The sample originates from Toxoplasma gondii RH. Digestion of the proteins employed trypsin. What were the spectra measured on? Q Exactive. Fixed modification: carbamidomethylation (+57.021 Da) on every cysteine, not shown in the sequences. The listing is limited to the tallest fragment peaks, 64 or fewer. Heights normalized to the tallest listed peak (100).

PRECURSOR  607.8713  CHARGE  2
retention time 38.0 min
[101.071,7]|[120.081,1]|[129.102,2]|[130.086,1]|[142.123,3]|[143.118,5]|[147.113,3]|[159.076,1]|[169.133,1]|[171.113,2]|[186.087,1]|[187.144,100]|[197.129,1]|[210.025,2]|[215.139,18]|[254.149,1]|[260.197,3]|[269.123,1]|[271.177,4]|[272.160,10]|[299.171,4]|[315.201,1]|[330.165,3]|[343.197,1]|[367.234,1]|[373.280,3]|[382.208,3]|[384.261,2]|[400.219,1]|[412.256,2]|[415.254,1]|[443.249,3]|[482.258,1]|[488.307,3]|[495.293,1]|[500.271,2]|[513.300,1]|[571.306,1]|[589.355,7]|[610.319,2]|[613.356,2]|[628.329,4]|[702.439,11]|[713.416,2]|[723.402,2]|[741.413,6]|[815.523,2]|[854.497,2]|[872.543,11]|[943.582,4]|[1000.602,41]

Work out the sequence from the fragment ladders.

At charge 2+, a precursor m/z of 607.8713 gives a neutral mass of 1213.728 Da.

y series, reading in from the C-terminus, initial value water plus a proton (19.018):
y1 147.113: +128.095 = K
y2 260.197: +113.084 = L/I
y3 373.280: +113.083 = L/I
y4 488.307: +115.027 = D
y5 589.355: +101.048 = T
y6 702.439: +113.084 = L/I
y7 815.523: +113.084 = L/I
y8 872.543: +57.020 = G
y9 943.582: +71.039 = A
y10 1000.602: +57.020 = G
Subtract the last y ion from the whole peptide (MH+): 214.13 = perhaps L/I + T (order unknown)

Reading the b ions from the N-terminus, with a proton (1.007) as the start:
b2 215.139: +214.132 = perhaps L/I + T (order unknown)
b3 272.160: +57.021 = G
b4 343.197: +71.037 = A
b5 400.219: +57.022 = G
b6 513.300: +113.081 = L/I

Putting the steps together: <214.132>GAGLLTDLLK. This is not a full sequence. L is written for L/I.

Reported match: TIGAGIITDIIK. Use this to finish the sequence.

TI weighs 214.132, for the gap of 214.132.
The peptide's calculated mass is 1213.728 Da.

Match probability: 0.99
Explained peaks: {"129.102": "y1-H2O+", "130.086": "y1-NH3+", "143.118": "internal-IG-CO", "147.113": "y1+", "171.113": "internal-IG", "186.087": "internal-GAG", "187.144": "a2+", "197.129": "b2-H2O+", "215.139": "b2+", "254.149": "b3-H2O+", "260.197": "y2+", "272.160": "b3+", "299.171": "internal-IGAG", "315.201": "a4+", "330.165": "internal-ITD", "343.197": "b4+", "373.280": "y3+", "382.208": "b5-H2O+", "400.219": "b5+", "443.249": "internal-IITD", "488.307": "y4+", "495.293": "b6-H2O+", "513.300": "b6+", "589.355": "y5+", "702.439": "y6+", "815.523": "y7+", "872.543": "y8+", "943.582": "y9+", "1000.602": "y10+"}